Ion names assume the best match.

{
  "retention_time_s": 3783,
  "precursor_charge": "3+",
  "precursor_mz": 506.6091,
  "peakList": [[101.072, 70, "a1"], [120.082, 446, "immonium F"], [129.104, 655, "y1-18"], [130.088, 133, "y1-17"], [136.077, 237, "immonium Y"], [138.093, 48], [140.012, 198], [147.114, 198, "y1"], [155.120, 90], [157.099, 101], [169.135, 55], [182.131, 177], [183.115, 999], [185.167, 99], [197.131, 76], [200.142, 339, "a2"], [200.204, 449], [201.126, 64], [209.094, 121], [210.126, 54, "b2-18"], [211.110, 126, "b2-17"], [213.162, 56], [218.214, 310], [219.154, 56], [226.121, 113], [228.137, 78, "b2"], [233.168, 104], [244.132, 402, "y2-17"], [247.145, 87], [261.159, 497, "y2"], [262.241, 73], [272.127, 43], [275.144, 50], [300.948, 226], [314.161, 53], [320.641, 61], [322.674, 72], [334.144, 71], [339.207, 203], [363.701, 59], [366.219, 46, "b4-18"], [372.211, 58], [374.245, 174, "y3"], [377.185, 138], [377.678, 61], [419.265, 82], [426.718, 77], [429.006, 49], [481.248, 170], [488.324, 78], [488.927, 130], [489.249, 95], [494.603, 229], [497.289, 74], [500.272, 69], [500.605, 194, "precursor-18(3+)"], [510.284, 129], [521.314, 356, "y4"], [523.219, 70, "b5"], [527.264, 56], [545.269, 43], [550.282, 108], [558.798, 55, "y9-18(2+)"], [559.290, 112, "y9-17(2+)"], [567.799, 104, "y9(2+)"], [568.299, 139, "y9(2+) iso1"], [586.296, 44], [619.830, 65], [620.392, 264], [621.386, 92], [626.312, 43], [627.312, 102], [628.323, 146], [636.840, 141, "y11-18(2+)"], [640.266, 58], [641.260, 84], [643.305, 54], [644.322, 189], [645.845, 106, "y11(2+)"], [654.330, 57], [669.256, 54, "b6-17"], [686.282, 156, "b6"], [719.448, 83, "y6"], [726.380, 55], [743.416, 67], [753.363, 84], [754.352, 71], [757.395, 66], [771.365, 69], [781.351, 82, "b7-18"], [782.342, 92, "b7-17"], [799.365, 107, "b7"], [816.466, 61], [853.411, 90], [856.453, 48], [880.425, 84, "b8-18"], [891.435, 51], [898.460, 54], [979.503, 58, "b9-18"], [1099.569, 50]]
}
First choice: QVGVDYLVVFLNK + an aluminium ion in place of three protons (+23.958 Da) (site open)
Confidence: 0.90

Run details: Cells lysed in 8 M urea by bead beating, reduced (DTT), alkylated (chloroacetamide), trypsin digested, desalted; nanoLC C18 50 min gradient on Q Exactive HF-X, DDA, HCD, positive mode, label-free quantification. Experimental condition: material: bacterial cells; medium: meat simulation medium; time: exponential growth phase. Digestion protease: trypsin. Instrument and fragmentation method: Q Exactive HF-X, HCD.